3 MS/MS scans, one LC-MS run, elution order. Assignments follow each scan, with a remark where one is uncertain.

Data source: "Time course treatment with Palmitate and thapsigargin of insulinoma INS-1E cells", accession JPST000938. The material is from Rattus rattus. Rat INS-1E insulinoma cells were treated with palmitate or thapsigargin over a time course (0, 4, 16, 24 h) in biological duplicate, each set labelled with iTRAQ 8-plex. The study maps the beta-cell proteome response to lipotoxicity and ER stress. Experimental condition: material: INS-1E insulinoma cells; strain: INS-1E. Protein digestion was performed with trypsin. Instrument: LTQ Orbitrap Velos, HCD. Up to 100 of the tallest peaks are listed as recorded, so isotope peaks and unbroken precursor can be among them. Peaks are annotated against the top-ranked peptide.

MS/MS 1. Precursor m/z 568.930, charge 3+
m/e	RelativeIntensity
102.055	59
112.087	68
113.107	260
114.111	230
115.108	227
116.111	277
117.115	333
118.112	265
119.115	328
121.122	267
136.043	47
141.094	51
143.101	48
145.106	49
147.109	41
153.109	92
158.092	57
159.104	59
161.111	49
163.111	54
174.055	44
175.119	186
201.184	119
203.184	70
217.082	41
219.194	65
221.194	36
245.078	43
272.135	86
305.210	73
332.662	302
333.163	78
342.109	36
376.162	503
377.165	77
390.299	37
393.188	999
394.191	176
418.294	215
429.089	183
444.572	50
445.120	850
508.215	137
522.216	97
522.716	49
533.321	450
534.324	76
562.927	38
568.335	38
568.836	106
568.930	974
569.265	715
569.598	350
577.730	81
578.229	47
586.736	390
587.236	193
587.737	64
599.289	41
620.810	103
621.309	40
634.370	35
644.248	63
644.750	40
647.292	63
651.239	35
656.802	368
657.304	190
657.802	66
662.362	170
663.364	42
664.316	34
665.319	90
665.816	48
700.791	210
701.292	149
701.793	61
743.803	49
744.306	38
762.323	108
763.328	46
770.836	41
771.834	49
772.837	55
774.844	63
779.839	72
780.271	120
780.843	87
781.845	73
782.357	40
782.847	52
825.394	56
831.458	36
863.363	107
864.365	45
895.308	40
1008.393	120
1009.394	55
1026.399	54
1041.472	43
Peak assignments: none made
Best hit: no confident match

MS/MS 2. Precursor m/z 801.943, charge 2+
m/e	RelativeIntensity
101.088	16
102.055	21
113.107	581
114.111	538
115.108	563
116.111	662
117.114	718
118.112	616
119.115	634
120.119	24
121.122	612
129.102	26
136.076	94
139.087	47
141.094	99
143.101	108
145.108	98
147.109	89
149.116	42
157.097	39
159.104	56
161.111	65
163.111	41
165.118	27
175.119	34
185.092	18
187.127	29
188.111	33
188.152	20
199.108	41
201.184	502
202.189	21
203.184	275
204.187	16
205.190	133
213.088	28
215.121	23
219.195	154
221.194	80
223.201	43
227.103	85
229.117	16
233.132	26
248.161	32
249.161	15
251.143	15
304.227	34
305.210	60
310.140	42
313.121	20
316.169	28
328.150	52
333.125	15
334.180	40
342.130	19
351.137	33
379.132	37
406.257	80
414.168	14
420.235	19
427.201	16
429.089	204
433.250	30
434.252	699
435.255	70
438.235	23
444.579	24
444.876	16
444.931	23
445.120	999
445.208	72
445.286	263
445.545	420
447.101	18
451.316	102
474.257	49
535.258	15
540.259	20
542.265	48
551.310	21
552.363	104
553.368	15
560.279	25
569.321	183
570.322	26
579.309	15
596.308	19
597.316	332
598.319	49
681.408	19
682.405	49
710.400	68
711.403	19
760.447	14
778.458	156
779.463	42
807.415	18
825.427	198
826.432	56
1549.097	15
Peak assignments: imm. E at 102.055; reporter ion at 113.107; reporter ion at 114.111; reporter ion at 115.108; reporter ion at 116.111; reporter ion at 117.114; reporter ion at 118.112; reporter ion at 119.115; reporter ion at 120.119; reporter ion at 121.122; imm. Y at 136.076; cleaved tag at 305.210; int. PET-18 at 310.140; int. PET at 328.150; int. DPE at 342.130; a(1) at 406.257; b(1) at 434.252; b(1)+i at 435.255; y(1) at 451.316; y(2) at 552.363; y(2)+i at 553.368; a(2) at 569.321; a(2)+i at 570.322; b(2)-18 at 579.309; b(2) at 597.316; b(2)+i at 598.319; y(3) at 681.408; a(3) at 682.405; b(3) at 710.400; b(3)+i at 711.403; y(4)-18 at 760.447; y(4) at 778.458; y(4)+i at 779.463; b(4)-18 at 807.415; b(4) at 825.427; b(4)+i at 826.432
Best hit: [iTRAQ8plex]-EYIDPETK[iTRAQ8plex] (firm)
Modified residues: an iTRAQ 8-plex tag on the N-terminus and an iTRAQ 8-plex tag on K8; Bonds covered: 7 of 7

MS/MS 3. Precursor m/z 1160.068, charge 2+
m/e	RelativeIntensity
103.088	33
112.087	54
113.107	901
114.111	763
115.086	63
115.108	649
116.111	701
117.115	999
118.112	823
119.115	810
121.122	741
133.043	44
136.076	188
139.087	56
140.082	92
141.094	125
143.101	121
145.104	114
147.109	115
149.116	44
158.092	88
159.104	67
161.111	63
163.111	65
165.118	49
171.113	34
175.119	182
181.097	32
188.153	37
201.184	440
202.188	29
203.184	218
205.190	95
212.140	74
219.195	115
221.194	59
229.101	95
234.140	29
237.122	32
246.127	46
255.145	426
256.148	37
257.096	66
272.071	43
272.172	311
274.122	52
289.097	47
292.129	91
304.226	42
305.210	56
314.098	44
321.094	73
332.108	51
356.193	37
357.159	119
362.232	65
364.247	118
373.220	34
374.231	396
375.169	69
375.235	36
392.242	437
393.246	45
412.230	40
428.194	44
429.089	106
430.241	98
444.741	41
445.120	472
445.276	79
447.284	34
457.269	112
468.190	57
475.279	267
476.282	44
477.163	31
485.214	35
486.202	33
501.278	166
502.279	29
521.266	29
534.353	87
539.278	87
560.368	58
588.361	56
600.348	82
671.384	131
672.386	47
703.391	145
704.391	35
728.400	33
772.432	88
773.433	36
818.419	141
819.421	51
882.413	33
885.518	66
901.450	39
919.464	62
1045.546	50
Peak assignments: imm. R-17 at 112.087; reporter ion at 113.107; reporter ion at 114.111; reporter ion at 115.108; reporter ion at 116.111; reporter ion at 117.115; reporter ion at 118.112; reporter ion at 119.115; reporter ion at 121.122; imm. C(cam) at 133.043; imm. Y at 136.076; y(1)-17 at 158.092; y(1) at 175.119; y(2)-17 at 255.145; y(2)-17+i at 256.148; y(2) at 272.172; cleaved tag at 305.210; int. DDT-18 at 314.098; int. DDT at 332.108; y(3)-17 at 356.193; int. C[Carbamidomethyl]LT-18 at 357.159; a(1) at 364.247; y(3) at 373.220; int. C[Carbamidomethyl]LT at 375.169; b(1) at 392.242; b(1)+i at 393.246; y(4)-18 at 412.230; y(4) at 430.241; b(2)-64 at 475.279; b(2)-64+i at 476.282; y(5) at 501.278; y(5)+i at 502.279; b(2)-18 at 521.266; b(2) at 539.278; b(3)-64 at 588.361; y(6) at 600.348; y(7) at 671.384; y(7)+i at 672.386; b(4)-64 at 703.391; b(4)-64+i at 704.391; y(8) at 772.432; y(8)+i at 773.433; b(5)-64 at 818.419; b(5)-64+i at 819.421; b(5) at 882.413; y(9) at 885.518; b(6)-64 at 919.464; y(10) at 1045.546
Best hit: [iTRAQ8plex]-SM[Oxidation]IDDTYQC[Carbamidomethyl]LTAVAGTPR (firm)
Modified residues: an iTRAQ 8-plex tag on the N-terminus, oxidation on M2 and carbamidomethylation on C9; Bonds covered: 13 of 17